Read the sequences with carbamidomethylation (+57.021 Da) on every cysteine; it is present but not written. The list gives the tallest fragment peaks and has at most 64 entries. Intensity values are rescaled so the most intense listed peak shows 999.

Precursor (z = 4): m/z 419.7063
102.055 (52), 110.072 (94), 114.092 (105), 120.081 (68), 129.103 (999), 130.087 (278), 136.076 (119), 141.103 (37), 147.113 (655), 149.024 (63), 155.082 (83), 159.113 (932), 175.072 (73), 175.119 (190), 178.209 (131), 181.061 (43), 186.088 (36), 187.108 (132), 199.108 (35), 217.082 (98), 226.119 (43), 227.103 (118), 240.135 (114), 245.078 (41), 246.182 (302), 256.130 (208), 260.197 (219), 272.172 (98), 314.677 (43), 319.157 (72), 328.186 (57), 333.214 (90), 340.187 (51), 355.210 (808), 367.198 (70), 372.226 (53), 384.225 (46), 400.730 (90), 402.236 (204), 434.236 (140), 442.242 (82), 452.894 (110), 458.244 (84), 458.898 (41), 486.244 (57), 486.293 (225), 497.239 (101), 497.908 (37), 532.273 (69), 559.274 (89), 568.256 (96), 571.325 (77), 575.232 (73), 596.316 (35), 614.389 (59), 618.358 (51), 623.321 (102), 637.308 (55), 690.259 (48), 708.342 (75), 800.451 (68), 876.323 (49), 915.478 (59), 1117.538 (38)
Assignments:
mz,ion
102.06,immonium E
129.10,y1-H2O
130.09,y1-NH3
147.11,y1
159.11,a2
187.11,b2
260.20,y2
340.19,int PEI
400.73,y7^2
458.24,y8^2
458.90,y12^3
486.29,y4
497.24,y13^3
559.27,b5
614.39,y5
623.32,y11^2
800.45,y7
915.48,y8
1117.54,y10
Sequence: SVDEKSDN(+0.98)GEKPEIK, confident, 99%
Molecular formula: C69H114N18O30
Error: +0.8 ppm
Share of listed intensity explained: 48%
Precursor neutral mass: 1674.796 Da
Order not fixed by the main ion series: S1-V2, S6-D7, G9-E10, P12-E13

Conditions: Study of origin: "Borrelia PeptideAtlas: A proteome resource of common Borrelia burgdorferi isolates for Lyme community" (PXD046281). The origin of the sample is Borreliella burgdorferi. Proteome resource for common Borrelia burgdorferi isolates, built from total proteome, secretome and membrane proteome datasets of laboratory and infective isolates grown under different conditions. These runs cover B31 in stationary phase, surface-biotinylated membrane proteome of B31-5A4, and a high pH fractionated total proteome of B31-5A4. Sample conditions: run type: fraction series; strain: B31-5A4; extract: total proteome, high pH reversed-phase fractionation; fraction: fraction 5.